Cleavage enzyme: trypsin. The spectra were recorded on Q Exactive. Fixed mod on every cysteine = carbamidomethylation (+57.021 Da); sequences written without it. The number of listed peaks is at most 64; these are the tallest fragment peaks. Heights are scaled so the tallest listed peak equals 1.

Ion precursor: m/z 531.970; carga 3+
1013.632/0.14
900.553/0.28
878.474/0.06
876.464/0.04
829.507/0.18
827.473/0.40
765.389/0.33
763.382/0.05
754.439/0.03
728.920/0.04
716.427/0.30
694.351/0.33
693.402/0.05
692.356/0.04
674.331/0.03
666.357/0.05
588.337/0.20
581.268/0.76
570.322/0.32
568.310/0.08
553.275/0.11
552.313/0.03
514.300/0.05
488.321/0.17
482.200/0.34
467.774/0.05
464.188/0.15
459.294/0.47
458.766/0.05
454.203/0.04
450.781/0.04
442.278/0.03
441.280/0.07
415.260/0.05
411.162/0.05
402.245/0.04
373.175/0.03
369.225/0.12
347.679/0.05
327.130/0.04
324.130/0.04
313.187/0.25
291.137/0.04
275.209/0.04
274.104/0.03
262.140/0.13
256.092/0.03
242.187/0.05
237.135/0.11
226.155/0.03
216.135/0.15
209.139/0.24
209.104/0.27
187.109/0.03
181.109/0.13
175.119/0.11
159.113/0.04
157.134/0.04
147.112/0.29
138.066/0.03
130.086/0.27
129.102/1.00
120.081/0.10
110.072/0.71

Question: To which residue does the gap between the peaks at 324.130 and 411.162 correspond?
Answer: A difference of 87.032 is observed; it matches serine (S), residue mass 87.032.

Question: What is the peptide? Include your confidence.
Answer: HADSAVLALKEPSKK
Assignment confidence: 0.99

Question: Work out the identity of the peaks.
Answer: 147.11 [y1] | 275.21 [y2] | 459.29 [y4] | 588.34 [y5] | 716.43 [y6] | 829.51 [y7] | 415.26 [y7^2+] | 900.55 [y8] | 450.78 [y8^2+] | 1013.63 [y9] | 693.40 [y13^2+] | 728.92 [y14^2+] | 209.10 [b2] | 324.13 [b3] | 411.16 [b4] | 482.20 [b5] | 581.27 [b6] | 291.14 [b6^2+] | 694.35 [b7] | 347.68 [b7^2+] | 765.39 [b8] | 878.47 [b9] | 568.31 [b11^2+] | 129.10 [y1-H2O] | 130.09 [y1-NH3] | 441.28 [y4-H2O] | 570.32 [y5-H2O] | 464.19 [b5-H2O] | 181.11 [a2] | 454.20 [a5] | 553.28 [a6] | 666.36 [a7] | 216.14 [internal-SK] | 242.19 [internal-LK] | 256.09 [internal-ADS-H2O] | 274.10 [internal-ADS] | 313.19 [internal-PSK] | 373.18 [internal-DSAV] | 110.07 [imm. H]

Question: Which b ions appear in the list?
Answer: b2, b3, b4, b5, b6, b7, b8, b9 and b11.

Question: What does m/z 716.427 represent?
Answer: m/z 716.427 = y6; the last 6 residues (KEPSKK), charge 1+.